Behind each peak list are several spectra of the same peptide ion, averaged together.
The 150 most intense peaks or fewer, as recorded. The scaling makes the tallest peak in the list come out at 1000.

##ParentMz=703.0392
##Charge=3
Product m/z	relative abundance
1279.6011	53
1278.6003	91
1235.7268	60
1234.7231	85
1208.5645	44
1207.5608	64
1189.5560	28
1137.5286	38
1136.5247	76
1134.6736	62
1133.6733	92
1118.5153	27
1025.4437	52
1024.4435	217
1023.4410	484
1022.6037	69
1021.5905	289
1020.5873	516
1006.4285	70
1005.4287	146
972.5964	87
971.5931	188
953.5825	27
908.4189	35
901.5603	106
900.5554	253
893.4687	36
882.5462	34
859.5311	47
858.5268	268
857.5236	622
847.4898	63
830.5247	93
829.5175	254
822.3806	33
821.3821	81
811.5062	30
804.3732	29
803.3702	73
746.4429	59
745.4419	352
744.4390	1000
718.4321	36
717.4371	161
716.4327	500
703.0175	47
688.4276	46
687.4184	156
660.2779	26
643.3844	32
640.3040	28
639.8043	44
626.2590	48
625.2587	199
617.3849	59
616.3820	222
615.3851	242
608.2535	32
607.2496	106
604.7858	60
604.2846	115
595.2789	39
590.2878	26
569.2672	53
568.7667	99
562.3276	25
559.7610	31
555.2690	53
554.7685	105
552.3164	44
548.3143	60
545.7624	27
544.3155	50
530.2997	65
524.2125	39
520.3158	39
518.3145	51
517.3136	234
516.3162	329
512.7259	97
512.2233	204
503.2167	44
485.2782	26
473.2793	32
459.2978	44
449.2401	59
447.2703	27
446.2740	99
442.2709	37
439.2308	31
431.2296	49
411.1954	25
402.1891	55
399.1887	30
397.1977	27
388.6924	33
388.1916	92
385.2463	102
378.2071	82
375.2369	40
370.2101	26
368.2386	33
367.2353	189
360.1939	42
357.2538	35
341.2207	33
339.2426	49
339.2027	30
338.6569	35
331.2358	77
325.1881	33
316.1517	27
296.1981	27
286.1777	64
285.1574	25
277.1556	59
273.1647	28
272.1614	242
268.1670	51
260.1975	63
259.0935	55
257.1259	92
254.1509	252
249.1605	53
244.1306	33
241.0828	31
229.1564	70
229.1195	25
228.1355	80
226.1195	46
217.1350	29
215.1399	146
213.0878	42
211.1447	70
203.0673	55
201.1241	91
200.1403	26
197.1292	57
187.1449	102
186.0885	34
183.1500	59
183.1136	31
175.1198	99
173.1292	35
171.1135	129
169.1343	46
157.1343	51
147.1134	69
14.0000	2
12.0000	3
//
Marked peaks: 147.1134 = y1, 169.1343 = internal PV-CO, 173.1292 = internal TV-CO, 183.1136 = internal TV-H2O, 186.0885 = internal GQ, 187.1449 = internal LT-CO, 197.1292 = internal PV, 201.1241 = internal TV, 203.0673 = internal SD, 215.1399 = internal LT, 229.1195 = internal DI, 241.0828 = b2-H2O, 257.1259 = internal GQA, 259.0935 = b2, 260.1975 = y2, 268.1670 = internal ALT-H2O, 285.1574 = internal VGQ, 286.1777 = internal ALT, 316.1517 = internal SDI, 331.2358 = y3, 370.2101 = internal GQAL, 385.2463 = internal ALTV, 399.1887 = internal PVSD, 402.1891 = b7-H2O^2, 411.1954 = b7^2, 442.2709 = y4-NH3, 459.2978 = y4, 503.2167 = b9-H2O^2, 512.2233 = b9^2, 512.7259 = b9^2 M+1, 516.3162 = y5, 517.3136 = y5 M+1, 518.3145 = y5 M+2, 524.2125 = b4, 559.7610 = b10-H2O^2, 568.7667 = b10^2, 569.2672 = b10^2 M+1, 595.2789 = b11-H2O^2, 604.2846 = b11^2, 604.7858 = b11^2 M+1, 607.2496 = b5-H2O, 608.2535 = b5-H2O M+1, 615.3851 = y6, 625.2587 = b5, 626.2590 = b5 M+1, 639.8043 = b12^2, 640.3040 = b12^2 M+1, 716.4327 = y7, 717.4371 = y7 M+1, 718.4321 = y7 M+2, 803.3702 = b7-H2O, 804.3732 = b7-H2O M+1, 811.5062 = y8-H2O, 821.3821 = b7, 822.3806 = b7 M+1, 829.5175 = y8, 830.5247 = y8 M+1, 882.5462 = y9-H2O, 900.5554 = y9, 901.5603 = y9 M+1, 908.4189 = b8, 953.5825 = y10-H2O, 971.5931 = y10, 972.5964 = y10 M+1, 1005.4287 = b9-H2O, 1006.4285 = b9-H2O M+1, 1023.4410 = b9, 1024.4435 = b9 M+1, 1025.4437 = b9 M+2, 1118.5153 = b10-H2O, 1136.5247 = b10, 1137.5286 = b10 M+1, 1189.5560 = b11-H2O, 1207.5608 = b11, 1208.5645 = b11 M+1, 1278.6003 = b12, 1279.6011 = b12 M+1
Likeliest peptide: EEQHTPVSDIAALTVGQALK
Estimated probability: 99%
Mods: none | Share of listed intensity explained: 49% | Backbone bonds with an ion: 16 of 19

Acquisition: Sample source (organism): Escherichia coli. Ion dissociation was performed by HCD.